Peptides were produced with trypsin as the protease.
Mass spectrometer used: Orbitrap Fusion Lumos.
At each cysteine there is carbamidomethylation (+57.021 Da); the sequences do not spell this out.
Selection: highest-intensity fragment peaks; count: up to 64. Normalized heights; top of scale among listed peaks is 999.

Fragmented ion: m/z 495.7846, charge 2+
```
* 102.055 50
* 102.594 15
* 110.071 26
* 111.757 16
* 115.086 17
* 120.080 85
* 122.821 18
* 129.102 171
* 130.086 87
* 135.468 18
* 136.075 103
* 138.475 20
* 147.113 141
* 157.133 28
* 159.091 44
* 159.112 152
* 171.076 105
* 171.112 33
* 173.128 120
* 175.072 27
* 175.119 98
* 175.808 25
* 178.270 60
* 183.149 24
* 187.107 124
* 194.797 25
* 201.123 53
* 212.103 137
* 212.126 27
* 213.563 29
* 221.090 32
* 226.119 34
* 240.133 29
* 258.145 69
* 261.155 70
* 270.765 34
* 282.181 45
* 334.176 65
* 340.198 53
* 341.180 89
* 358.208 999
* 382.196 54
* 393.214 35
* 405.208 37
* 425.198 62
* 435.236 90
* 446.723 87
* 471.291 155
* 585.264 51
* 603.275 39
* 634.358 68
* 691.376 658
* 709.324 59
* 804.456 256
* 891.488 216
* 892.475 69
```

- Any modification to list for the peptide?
  No modifications to list.

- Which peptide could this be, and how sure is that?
  VSIGYLPNK - secure

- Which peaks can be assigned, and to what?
  147.11  y1+
261.16  y2+
358.21  y3+
471.29  y4+
634.36  y5+
691.38  y6+
804.46  y7+
891.49  y8+
187.11  b2+
129.10  y1-H2O+
130.09  y1-NH3+
340.20  y3-H2O+
341.18  y3-NH3+
282.18  b3-H2O+
159.11  a2+
171.11  internal IG
173.13  internal SI-CO
201.12  internal SI
212.10  internal PN
221.09  internal GY
240.13  internal SIG-H2O
258.15  internal SIG
334.18  internal IGY
136.08  imm Y

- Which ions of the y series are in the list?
  y1, y2, y3, y4, y5, y6, y7 and y8.

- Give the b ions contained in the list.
  b2.